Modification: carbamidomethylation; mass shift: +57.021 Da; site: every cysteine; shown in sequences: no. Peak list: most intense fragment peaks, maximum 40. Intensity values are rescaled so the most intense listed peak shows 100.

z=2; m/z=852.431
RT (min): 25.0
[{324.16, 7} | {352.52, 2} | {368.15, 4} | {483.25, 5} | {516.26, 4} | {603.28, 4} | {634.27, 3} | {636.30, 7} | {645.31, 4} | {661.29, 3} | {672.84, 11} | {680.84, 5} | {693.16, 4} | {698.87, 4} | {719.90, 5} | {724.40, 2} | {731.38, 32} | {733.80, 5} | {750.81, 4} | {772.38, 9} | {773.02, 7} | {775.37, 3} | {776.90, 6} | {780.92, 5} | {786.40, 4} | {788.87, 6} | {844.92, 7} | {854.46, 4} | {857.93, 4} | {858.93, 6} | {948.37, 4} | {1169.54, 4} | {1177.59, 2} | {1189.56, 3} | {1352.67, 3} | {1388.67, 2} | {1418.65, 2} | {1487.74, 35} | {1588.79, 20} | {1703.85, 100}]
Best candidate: KPEQFTKEDGEVVTP
Confidence: 0.90
Close rivals: none close
Molecular formula: C75H118N18O27
Calculated monoisotopic mass: 1702.8414 Da
Protein: Arsenate reductase (CCNA_01571, A0A0H3C8A8)
Species: Caulobacter vibrioides
Neutral mass: 1702.847 Da
Fragment assignments:
483.25,b4+
731.38,b6+
645.31,b11++
1388.67,b12+
1487.74,b13+
1588.79,b14+
636.30,b11-H2O++
786.40,b14-NH3++
1703.85,precursor+
603.28,PEQFT internal

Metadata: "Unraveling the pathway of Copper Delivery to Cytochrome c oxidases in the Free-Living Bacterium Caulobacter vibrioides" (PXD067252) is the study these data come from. Sample origin: Caulobacter vibrioides NA1000. Sample conditions: strain: NA1000; material: whole cells. Protease used: trypsin. Source instrument: timsTOF Pro.